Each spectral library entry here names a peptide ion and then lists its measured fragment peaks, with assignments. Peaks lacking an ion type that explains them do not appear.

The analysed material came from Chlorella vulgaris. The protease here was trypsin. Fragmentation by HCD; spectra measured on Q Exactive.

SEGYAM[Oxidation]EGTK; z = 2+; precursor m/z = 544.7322
102.06;29 <imm. E>
129.10;87 <y1-H2O+>
130.09;41 <y1-NH3+>
136.08;37 <imm. Y>
147.11;67 <y1+>
189.09;100 <a2+>
217.08;46 <b2+>
274.10;19 <b3+>
305.18;16 <y3+>
434.23;19 <y4+>
588.30;20 <y6-CH4SO+>
652.30;37 <y6+>
808.38;43 <y8-CH4SO+>
872.38;43 <y8+>
Confidence: 0.99

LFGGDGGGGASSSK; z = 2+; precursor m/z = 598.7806
120.08;100 <imm. F>
129.10;51 <y1-H2O+>
130.09;12 <y1-NH3+>
131.08;7 <int. AS-CO>
147.11;22 <y1+>
159.08;8 <int. AS>
205.10;11 <int. FG>
233.16;63 <a2+>
261.16;15 <b2+>
408.21;11 <y4+>
650.31;4 <y8+>
707.33;22 <y9+>
822.35;9 <y10+>
879.38;13 <y11+>
918.39;8 <y12-H2O+>
936.40;60 <y12+>
1083.46;8 <y13+>
Confidence: 0.99